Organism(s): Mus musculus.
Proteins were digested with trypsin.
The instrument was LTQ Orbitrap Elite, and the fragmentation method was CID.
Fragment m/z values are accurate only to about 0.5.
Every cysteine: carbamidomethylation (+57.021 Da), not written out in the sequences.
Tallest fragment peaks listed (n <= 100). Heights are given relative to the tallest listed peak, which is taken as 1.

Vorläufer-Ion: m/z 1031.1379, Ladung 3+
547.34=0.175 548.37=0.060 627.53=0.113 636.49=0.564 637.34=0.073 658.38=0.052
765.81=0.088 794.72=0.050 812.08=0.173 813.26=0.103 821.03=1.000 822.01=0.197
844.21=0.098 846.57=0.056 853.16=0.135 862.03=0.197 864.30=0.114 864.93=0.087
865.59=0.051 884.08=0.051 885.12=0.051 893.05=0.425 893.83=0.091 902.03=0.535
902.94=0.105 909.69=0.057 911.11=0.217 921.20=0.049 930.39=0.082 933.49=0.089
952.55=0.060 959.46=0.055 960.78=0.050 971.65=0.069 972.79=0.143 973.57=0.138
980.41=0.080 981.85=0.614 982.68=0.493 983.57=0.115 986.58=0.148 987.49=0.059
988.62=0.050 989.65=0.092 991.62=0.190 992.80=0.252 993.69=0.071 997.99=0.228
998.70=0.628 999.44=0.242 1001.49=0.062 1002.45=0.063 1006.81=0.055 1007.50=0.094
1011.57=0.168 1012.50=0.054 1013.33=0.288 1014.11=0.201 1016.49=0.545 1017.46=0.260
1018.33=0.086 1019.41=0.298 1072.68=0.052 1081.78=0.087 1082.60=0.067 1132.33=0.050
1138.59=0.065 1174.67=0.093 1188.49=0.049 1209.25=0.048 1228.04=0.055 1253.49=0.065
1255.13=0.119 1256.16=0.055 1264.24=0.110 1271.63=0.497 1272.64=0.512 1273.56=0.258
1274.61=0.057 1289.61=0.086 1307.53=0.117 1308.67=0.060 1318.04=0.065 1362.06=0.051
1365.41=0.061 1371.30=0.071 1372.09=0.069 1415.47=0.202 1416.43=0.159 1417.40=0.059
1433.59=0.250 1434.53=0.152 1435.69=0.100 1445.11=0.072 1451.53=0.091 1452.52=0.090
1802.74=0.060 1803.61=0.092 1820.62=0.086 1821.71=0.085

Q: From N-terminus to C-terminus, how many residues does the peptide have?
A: A total of 29 residues.

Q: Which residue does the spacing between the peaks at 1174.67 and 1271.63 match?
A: The step is 96.96; proline (P) has residue mass 97.05 and matches it.

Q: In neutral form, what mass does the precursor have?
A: 3090.392 Da, calculated as (m/z − 1.00728) × 3.

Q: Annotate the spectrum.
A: y(5) (547.34) | y(9) (1016.49) | y(11) (1174.67) | y(12) (1271.63) | y(12)²⁺ (636.49) | y(16)²⁺ (821.03) | y(17)²⁺ (864.30) | y(18)²⁺ (893.05) | y(20)²⁺ (997.99) | y(21)²⁺ (1081.78) | b(8) (930.39) | b(11) (1307.53) | b(13) (1451.53) | b(17) (1820.62) | b(17)²⁺ (911.11) | b(18)²⁺ (959.46) | b(23)²⁺ (1209.25) | b(26)²⁺ (1371.30) | y(16)-H2O²⁺ (812.08) | b(11)-H2O (1289.61) | b(13)-H2O (1433.59) | b(14)-H2O²⁺ (765.81) | b(17)-H2O (1802.74) | b(17)-H3PO4²⁺ (862.03) | b(17)-H2O²⁺ (902.03) | b(24)-H2O²⁺ (1264.24) | b(26)-H2O²⁺ (1362.06) | b(20)-H3PO4²⁺ or y(20)-NH3²⁺ (989.65) | b(9)-H3PO4 or y(9)-NH3 (999.44) | p-H3PO4³⁺ (998.70) | y(5) isotope (548.37) | y(9) isotope (1017.46) | b(11) isotope (1308.67) | b(13)-H2O isotope (1434.53) | b(13) isotope (1452.52) | b(17) isotope (1821.71)

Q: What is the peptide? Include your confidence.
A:
* EESLAREDS(ph)PLGSPGSQPGTPDEQPVFGK, probability 90%
* EES(ph)LAREDSPLGSPGSQPGTPDEQPVFGK, probability 10%
The fragments leave the site open.

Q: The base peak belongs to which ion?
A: What appears at m/z 821.03 is y(16)²⁺, namely the last 16 residues (PGSQPGTPDEQPVFGK), charge 2+.

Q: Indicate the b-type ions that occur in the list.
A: b8, b11, b13, b17, b18, b23 and b26.

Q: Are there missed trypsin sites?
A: No cut occurred after R6, so the count is 1.

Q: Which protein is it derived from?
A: Ermin (Ermn, Q5EBJ4), residues 215 to 243.